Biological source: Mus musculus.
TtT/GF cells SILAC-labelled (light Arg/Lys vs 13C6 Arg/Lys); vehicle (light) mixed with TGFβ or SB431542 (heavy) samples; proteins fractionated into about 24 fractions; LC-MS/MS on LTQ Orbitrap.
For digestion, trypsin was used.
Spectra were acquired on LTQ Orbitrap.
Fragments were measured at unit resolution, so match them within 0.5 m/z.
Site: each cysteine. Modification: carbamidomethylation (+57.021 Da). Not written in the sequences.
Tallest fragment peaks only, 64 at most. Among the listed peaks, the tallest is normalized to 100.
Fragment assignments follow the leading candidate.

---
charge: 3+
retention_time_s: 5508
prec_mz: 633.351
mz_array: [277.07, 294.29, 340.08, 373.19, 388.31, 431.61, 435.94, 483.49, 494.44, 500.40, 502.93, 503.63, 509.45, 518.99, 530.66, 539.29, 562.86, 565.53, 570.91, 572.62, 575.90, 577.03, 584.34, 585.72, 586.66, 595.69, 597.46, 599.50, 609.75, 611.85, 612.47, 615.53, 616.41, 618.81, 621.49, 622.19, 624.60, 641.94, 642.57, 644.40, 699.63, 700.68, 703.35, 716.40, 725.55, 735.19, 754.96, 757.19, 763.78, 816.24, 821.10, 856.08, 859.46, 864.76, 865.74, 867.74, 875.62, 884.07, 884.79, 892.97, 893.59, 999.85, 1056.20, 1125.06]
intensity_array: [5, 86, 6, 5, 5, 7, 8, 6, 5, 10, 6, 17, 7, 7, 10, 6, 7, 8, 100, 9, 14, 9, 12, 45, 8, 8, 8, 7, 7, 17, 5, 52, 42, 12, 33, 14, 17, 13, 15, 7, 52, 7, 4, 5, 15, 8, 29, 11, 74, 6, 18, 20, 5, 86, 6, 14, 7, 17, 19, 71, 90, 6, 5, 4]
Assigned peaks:
y5 644.40
y7²⁺ 435.94
y8²⁺ 500.40
y10²⁺ 585.72
y11²⁺ 641.94
y12²⁺ 699.63
y13²⁺ 763.78
y14²⁺ 821.10
y15²⁺ 864.76
y16²⁺ 892.97
y16³⁺ 595.69
b4 373.19
b16²⁺ 859.46
y16-H2O²⁺ 884.07
b12-H2O²⁺ 618.81
b14-H2O²⁺ 725.55
Top candidate: IGSDQDLGIELLNVLHR(+6.02)
Probability correct: 0.99
Also possible: none in contention
Modified residues: a heavy SILAC label on R17; Formula: C76[13C]6H138N24O27; Intensity explained: 36%; Organism: Mus musculus; Neutral mass: 1897.031 Da; Order not fixed by the main ion series: G8-I9, N13-H16